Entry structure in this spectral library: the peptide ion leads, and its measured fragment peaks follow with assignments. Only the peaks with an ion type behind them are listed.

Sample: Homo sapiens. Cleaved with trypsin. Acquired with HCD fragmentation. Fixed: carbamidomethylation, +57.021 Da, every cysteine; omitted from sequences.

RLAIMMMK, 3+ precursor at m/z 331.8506
• 104.05; 423 imm. M
• 112.09; 56 imm. R-NH3
• 129.10; 237 y1-H2O+
• 130.09; 186 y1-NH3+
• 147.11; 361 y1+
• 157.13; 21 internal LA-CO
• 185.13; 37 internal LA
• 217.14; 18 internal IM-CO
• 235.09; 276 internal MM-CO
• 242.20; 133 a2+
• 245.13; 17 internal IM
• 253.16; 39 b2-NH3+
• 260.14; 51 y2-H2O+
• 261.13; 12 y2-NH3+
• 263.09; 190 internal MM
• 270.19; 234 b2+
• 278.15; 377 y2+
• 313.23; 538 a3+
• 323.22; 29 b3-H2O+
• 324.20; 32 b3-NH3+
• 341.23; 999 b3+
• 409.19; 251 y3+
• 426.32; 519 a4+
• 454.31; 441 b4+
• 540.23; 193 y4+
• 557.36; 49 a5+
• 585.35; 47 b5+
Match confidence: 99%

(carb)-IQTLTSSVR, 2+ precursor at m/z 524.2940
• 157.10; 116 b1+
• 175.12; 124 y1+
• 187.14; 409 internal TL-CO
• 212.10; 84 internal QT-H2O
• 215.14; 199 internal TL
• 230.11; 37 internal QT
• 257.16; 47 a2+
• 268.13; 30 b2-NH3+
• 285.16; 130 b2+
• 361.22; 65 y3+
• 368.19; 225 b3-H2O+
• 373.21; 30 y7-H2O++
• 386.20; 80 b3+
• 437.24; 181 y8-H2O++
• 448.25; 277 y4+
• 481.28; 45 b4-H2O+
• 549.30; 808 y5+
• 662.38; 356 y6+
• 745.41; 96 y7-H2O+
• 763.43; 999 y7+
• 874.47; 140 y8-NH3+
• 891.49; 292 y8+
Match confidence: 99%